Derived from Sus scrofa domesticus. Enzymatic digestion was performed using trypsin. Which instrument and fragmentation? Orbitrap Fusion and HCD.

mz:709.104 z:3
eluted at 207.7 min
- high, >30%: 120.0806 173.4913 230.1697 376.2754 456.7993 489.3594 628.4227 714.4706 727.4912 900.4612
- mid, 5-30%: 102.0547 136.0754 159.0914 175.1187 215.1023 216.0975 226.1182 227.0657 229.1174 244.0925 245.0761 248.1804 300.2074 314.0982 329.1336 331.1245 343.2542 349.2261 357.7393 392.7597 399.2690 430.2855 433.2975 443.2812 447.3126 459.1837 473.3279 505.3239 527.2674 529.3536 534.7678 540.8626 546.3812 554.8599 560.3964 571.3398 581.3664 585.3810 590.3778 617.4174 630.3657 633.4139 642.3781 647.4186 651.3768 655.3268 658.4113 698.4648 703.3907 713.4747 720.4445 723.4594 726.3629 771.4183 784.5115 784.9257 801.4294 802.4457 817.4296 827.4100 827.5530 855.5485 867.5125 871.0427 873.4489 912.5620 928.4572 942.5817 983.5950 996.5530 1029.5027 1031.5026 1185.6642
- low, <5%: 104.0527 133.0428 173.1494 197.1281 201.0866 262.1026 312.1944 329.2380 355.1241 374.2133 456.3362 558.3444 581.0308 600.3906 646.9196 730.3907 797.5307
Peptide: (+229.16)-VTVVVGASQDIIPQLK(+229.16), probability 99%
Matched intensity: 39%
Bond coverage: 14 of 15
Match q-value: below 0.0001
Precursor neutral mass: 2124.290 Da
Assigned peaks: 216.0975 -> int(GAS); 230.1697 -> tag ion; 329.2380 -> b1; 331.1245 -> int(SQD); 349.2261 -> y4-NH3++; 357.7393 -> y4++; 376.2754 -> y1; 430.2855 -> b2; 489.3594 -> y2; 529.3536 -> b3; 600.3906 -> y3-NH3; 617.4174 -> y3; 628.4227 -> b4; 714.4706 -> y4; 727.4912 -> b5; 784.5115 -> b6; 827.5530 -> y5; 855.5485 -> b7; 942.5817 -> b8; 1185.6642 -> b10
Looks chimeric with: (+229.16)-IIEIVDAITTTAQSHQR [z=3] - 175.1187 -> y1; 456.3362 -> b2; 527.2674 -> y4; 585.3810 -> b3; 655.3268 -> y5; 698.4648 -> b4; 726.3629 -> y6; 797.5307 -> b5; 827.4100 -> y7; 912.5620 -> b6; 928.4572 -> y8; 983.5950 -> b7; 1029.5027 -> y9